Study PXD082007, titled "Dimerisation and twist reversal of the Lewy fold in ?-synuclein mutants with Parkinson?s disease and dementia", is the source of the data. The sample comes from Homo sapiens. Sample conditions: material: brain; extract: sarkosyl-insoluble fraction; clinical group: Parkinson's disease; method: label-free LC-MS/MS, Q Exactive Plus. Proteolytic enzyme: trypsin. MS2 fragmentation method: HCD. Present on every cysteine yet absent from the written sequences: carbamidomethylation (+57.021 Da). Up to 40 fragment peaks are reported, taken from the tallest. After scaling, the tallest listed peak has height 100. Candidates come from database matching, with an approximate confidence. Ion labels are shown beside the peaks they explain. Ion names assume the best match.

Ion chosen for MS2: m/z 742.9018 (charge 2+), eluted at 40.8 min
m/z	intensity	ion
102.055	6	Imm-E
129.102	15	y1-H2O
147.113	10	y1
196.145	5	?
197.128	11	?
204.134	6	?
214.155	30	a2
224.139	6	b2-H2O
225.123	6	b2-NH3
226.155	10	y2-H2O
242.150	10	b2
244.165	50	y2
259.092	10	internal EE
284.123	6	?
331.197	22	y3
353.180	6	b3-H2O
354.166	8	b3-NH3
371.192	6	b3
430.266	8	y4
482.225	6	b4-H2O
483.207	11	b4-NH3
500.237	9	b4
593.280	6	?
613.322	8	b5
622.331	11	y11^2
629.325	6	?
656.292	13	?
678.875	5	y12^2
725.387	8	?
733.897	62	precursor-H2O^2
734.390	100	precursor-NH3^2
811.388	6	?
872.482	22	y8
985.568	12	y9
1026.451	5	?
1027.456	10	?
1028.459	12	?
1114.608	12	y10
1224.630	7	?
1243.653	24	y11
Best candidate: QIEELKGQEVSPK [very high]
Molecular formula: C64H109N17O23
Monoisotopic mass: 1483.7882 Da
Precursor error: +0.6 ppm
Cleavages seen: 9 of 12
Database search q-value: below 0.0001
Species: Homo sapiens
Precursor neutral mass: 1483.789 Da